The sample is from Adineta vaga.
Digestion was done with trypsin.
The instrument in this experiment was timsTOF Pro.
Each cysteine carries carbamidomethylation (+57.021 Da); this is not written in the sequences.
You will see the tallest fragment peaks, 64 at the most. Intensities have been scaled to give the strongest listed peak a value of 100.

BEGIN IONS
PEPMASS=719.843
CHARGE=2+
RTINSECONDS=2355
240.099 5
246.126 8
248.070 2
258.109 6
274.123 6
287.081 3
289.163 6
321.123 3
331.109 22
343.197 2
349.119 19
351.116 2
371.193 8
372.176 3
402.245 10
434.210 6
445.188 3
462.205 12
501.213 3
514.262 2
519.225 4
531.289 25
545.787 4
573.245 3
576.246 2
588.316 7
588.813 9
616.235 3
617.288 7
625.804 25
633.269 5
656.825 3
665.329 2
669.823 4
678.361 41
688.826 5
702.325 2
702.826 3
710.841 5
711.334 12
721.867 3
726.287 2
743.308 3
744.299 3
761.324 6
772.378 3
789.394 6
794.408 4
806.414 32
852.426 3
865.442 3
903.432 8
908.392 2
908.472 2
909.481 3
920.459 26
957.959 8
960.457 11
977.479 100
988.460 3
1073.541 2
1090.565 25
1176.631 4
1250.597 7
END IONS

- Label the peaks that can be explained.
  y2 289.163, y3 402.245, y4 531.289, y5 678.361, y6 806.414, y7 920.459, y8 977.479, y9 1090.565, y9 2+ 545.787, y10 1250.597, y10 2+ 625.804, b3 349.119, b4 462.205, b5 519.225, b6 633.269, b7 761.324, b8 908.392, y4-NH3 514.262, y6-NH3 789.394, y7-NH3 903.432, y8-NH3 960.457, y9-NH3 1073.541, y10-NH3 2+ 617.288, b3-H2O 331.109, b5-H2O 501.213, b6-NH3 616.235, b7-H2O 743.308, b7-NH3 744.299, a3 321.123, a4 434.210, parent-H2O 2+ 710.841, parent-NH3 2+ 711.334, internal CI-CO 246.126, internal SC 248.070, internal CI 274.123, internal CIGN 445.188

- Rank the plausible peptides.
  TSCIGNQFELNR [high, 99%]

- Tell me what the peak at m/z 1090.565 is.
  Peak at m/z 1090.565, assigned y9: the last 9 residues (IGNQFELNR), charge 1+.

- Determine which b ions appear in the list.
  b3, b4, b5, b6, b7 and b8.

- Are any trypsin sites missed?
  Zero missed sites.

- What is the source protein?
  Phenylalanine--tRNA ligase beta subunit (EDS130_LOCUS12531, A0A814WMK4, Adineta ricciae), residues 367 to 378; it is shared, with other genes numbering 8.